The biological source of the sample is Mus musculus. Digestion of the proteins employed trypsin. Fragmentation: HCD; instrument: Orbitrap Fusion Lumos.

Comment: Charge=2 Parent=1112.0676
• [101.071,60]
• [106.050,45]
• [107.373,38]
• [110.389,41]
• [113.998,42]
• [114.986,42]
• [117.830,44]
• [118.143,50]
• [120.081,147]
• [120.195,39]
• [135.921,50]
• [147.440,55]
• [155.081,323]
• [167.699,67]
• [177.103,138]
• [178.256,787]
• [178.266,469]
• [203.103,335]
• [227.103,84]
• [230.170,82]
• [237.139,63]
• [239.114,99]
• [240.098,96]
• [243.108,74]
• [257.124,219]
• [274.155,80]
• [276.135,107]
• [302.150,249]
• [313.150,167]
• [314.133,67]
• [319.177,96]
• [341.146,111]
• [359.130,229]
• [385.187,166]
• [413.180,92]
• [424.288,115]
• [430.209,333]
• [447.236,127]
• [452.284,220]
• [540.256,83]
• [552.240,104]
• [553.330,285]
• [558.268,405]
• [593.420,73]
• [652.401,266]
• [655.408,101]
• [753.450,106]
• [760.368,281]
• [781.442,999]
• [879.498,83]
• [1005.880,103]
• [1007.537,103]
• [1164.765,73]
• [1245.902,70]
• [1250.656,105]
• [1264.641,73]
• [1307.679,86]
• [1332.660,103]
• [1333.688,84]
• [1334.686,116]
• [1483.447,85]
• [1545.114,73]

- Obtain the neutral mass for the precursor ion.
  Computed: 2222.121 Da. Method: (m/z − 1.00728) × 2.

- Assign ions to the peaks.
  106.050: y1 +S
203.103: y2 +P
760.368: y7
452.284: b1 +(tmtpro)-F
553.330: b2 +T
652.401: b3 +V
781.442: b4 +E
1007.537: b6 +PE
313.150: y3-H2O
314.133: y3-NH3
424.288: a1
753.450: a4
302.150: internal PGF
341.146: internal PEN
430.209: internal PGFQ
558.268: internal PGFQQ
101.071: immonium Q
120.081: immonium F

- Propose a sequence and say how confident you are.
  (tmtpro)-FTVEPENQTIPGFQQPS
ID confidence: firm, 99%

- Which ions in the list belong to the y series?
  y1, y2 and y7.